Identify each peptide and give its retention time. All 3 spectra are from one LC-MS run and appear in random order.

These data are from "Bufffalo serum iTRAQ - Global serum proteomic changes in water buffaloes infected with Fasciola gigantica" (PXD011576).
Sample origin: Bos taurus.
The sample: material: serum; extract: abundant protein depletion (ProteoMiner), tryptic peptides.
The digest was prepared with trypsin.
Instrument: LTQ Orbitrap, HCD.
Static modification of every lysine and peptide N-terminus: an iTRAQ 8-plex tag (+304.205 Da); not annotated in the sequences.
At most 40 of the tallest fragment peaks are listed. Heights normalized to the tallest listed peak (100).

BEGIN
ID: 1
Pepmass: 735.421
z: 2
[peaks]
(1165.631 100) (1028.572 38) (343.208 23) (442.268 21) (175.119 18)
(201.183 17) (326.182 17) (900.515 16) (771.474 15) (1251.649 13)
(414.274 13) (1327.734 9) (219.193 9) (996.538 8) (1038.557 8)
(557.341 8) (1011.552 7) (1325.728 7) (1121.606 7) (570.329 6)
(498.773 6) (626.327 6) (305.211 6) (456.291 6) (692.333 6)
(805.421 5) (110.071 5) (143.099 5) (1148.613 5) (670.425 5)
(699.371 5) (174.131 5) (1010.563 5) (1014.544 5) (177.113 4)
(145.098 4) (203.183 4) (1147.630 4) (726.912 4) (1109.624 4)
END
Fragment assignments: {"175.12": "y(1)+", "343.21": "y(3)+", "456.29": "y(4)+", "557.34": "y(5)+", "670.43": "y(6)+", "771.47": "y(7)+", "900.52": "y(8)+", "1028.57": "y(9)+", "442.27": "b(1)+", "570.33": "b(2)+", "699.37": "b(3)+", "1014.54": "b(6)+", "326.18": "y(3)-NH3+", "1010.56": "y(9)-H2O+", "1011.55": "y(9)-NH3+", "996.54": "b(6)-H2O+", "498.77": "b(6)-H2O++", "1109.62": "b(7)-H2O+", "414.27": "a(1)+", "726.91": "precursor-NH3++", "110.07": "imm(H)", "305.21": "cleaved tag"}
Proposed peptides:
1. HQQ(+0.98)TITIPAR: confident
Retention time: 31.9 min

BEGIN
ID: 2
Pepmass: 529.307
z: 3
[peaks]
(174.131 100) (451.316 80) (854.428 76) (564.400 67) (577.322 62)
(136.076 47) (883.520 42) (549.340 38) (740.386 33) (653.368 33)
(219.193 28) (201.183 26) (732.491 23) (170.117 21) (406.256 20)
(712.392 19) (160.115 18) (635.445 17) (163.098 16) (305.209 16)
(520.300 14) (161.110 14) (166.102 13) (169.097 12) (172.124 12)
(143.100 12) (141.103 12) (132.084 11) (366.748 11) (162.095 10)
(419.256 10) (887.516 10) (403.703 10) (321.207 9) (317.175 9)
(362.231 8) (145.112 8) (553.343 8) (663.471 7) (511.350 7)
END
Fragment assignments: {"451.32": "y(1)+", "564.40": "y(2)+", "732.49": "y(4)+", "366.75": "y(4)++", "419.26": "b(1)+", "520.30": "b(2)+", "577.32": "b(3)+", "740.39": "b(4)+", "854.43": "b(5)+", "712.39": "a(4)+", "141.10": "internal PA-CO", "169.10": "internal PA", "136.08": "imm(Y)", "305.21": "cleaved tag"}
Proposed peptides:
1. NTGYNPALK: confident
Retention time: 26.8 min

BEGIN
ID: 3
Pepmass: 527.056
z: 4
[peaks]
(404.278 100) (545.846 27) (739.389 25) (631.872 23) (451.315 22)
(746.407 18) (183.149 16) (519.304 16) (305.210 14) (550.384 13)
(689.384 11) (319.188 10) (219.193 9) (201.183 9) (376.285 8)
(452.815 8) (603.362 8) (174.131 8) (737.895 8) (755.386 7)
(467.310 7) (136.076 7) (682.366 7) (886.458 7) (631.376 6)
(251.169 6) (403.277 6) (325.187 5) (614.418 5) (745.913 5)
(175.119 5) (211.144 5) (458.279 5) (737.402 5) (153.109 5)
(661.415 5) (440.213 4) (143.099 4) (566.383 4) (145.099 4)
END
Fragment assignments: {"175.12": "y(1)+", "452.82": "y(5)++", "545.85": "y(7)++", "603.36": "y(8)++", "631.87": "y(9)++", "689.38": "y(10)++", "746.41": "y(11)++", "404.28": "b(1)+", "614.42": "b(3)+", "737.40": "y(11)-H2O++", "737.90": "y(11)-NH3++", "376.29": "a(1)+", "183.15": "internal PI-CO", "211.14": "internal PI", "325.19": "internal PIN", "440.21": "internal PIND", "305.21": "cleaved tag"}
Proposed peptides:
1. VPINDGN(+0.98)GEAILKR: confident
Retention time: 40.6 min